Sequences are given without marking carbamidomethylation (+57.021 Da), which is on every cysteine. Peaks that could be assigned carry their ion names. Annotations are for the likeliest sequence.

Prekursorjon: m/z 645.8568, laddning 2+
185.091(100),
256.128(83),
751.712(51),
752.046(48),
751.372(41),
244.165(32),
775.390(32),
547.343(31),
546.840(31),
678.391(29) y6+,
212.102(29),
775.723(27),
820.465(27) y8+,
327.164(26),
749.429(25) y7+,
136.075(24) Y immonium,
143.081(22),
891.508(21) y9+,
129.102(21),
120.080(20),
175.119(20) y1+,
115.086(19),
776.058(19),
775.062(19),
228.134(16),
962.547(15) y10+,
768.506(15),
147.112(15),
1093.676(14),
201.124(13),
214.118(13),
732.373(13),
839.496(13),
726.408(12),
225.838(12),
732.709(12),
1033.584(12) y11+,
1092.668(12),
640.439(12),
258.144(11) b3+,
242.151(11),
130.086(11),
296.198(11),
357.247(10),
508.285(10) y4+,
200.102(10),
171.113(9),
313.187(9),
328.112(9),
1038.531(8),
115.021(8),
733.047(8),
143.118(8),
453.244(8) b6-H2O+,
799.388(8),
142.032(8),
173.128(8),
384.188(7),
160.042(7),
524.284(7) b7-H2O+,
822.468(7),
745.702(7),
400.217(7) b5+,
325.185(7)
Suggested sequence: SGIAAAAAGLAVYR
Posterior probability: 99%
Chemical formula: C57H95N17O17 | Calculated monoisotopic mass: 1289.7092 Da | Error: -7.8 ppm | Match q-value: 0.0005 | From protein: SWI/SNF complex subunit SMARCC1 (SMARCC1, Q92922) | Position in protein: 19-32 | Taxon: Homo sapiens | Neutral mass: 1289.699 Da | Termini: one end was not made by the enzyme

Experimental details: The sample originates from Homo sapiens. The sample: strain: Expi293F; material: purified recombinant PBAF complex bound to acetylated nucleosome; treatment: DSS cross-linking with ADP-BeF3. The proteins were cleaved with trypsin. Which instrument and fragmentation? Q Exactive and HCD.